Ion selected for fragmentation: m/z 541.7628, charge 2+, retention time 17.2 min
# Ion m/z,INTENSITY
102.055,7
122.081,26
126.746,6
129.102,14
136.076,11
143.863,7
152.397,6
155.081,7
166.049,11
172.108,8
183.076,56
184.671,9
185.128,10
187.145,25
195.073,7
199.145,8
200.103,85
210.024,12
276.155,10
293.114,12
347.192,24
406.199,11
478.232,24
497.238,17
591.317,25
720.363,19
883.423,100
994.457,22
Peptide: AQYELMAEK, probability 0.99
PTMs: none
Calculated mass: 1081.5114 Da
Matched intensity: 77%
Cleavages seen: 6 of 8
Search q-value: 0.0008
Neutral mass: 1081.511 Da
Explained peaks:
- 883.423: y7
- 200.103: b2
- 183.076: b2-NH3
- 591.317: y5
- 478.232: y4
- 347.192: y3
- 994.457: y8-NH3
- 720.363: y6
- 497.238: y8-H2O²⁺
- 129.102: y1-H2O
- 293.114: int. YE
- 136.076: imm. Y
- 406.199: int. YEL
- 276.155: y2
- 172.108: a2
- 102.055: imm. E

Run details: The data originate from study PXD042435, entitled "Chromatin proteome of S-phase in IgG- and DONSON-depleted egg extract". In terms of species, the sample is from Xenopus laevis. Recorded for this sample: material: egg extract replicating chromatin; fraction: band 08. Proteins were cut into peptides with trypsin. Measured on Orbitrap Fusion Lumos.